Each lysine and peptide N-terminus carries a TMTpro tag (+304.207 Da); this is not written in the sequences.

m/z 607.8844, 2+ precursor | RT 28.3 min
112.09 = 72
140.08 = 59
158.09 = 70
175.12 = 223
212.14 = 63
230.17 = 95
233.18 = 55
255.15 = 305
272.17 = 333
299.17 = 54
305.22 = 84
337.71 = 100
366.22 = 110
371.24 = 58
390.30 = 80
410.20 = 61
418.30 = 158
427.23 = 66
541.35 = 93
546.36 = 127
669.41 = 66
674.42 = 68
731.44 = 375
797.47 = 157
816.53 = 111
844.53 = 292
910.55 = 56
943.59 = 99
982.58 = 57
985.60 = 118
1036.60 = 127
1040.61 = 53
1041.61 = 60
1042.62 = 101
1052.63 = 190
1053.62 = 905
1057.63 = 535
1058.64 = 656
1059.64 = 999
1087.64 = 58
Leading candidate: LQQGLVPR
Est. probability: 99%
Alternative assignments: nothing close
Mods: only the fixed ones
Elemental formula: C48[13C]7H96N14[15N]2O14
Theoretical neutral mass: 1213.7467 Da
Bond coverage: 7 of 7
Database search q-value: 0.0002
Taxon: Mus musculus
Matched peaks:
731.44,b4+
272.17,y2+
255.15,y2-NH3+
844.53,b5+
175.12,y1+
418.30,b1+
797.47,y7+
546.36,b2+
816.53,a5+
943.59,b6+
541.35,y5+
305.22,tag ion
390.30,a1+
112.09,imm R-NH3
158.09,y1-NH3+
674.42,b3+
669.41,y6+
427.23,internal QQGL
371.24,y3+
299.17,internal QGL

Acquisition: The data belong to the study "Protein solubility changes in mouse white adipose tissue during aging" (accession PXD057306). Sample source (organism): Mus musculus. Sample conditions: run type: fraction series; material: white adipose tissue; fraction: basic pH reverse phase fraction 34. The proteins underwent trypsin digestion. The instrument was Q Exactive HF, and the fragmentation method was HCD.